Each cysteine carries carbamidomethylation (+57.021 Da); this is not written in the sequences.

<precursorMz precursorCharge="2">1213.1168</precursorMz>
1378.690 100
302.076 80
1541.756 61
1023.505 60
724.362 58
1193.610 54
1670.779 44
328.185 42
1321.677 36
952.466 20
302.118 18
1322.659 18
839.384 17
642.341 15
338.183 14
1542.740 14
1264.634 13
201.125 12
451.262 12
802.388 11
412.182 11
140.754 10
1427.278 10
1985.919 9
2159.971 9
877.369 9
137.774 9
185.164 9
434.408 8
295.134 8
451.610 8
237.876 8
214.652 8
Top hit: VLDLNSLEYGGAGIALDGSEIYR - 99%
Modifications: none
Error: +0.7 ppm
Intensity explained: 68%
From protein: Universal stress protein (BSQ49_00220, A0A3Q8CKZ3)
Protein positions: 42-64
Order not fixed by the main ion series: V1-D3, L4-S6, G13-I14, G18-E20, Y22-R23
Fragment annotation: 185.164 -> a(2) | 328.185 -> b(3) | 338.183 -> y(2) | 451.262 -> y(3) | 642.341 -> b(6) | 724.362 -> y(6) | 839.384 -> y(7) | 952.466 -> y(8) | 1023.505 -> y(9) | 1193.610 -> y(11) | 1264.634 -> y(12) | 1321.677 -> y(13) | 1378.690 -> y(14) | 1541.756 -> y(15) | 1670.779 -> y(16)

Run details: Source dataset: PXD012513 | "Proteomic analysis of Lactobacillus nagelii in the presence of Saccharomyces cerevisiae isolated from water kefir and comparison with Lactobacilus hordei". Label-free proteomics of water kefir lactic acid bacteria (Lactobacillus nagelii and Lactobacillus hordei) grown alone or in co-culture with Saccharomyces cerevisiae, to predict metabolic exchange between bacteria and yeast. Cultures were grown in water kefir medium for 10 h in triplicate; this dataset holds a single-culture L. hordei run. Sample conditions: organism: Liquorilactobacillus hordei; strain: TMW 1.1822; material: whole culture cells; treatment: none (single culture); time: 10 hour; medium: water kefir medium. Digestion was done with trypsin. Mass spectrometer: Q Exactive HF. Fragmentation method: HCD.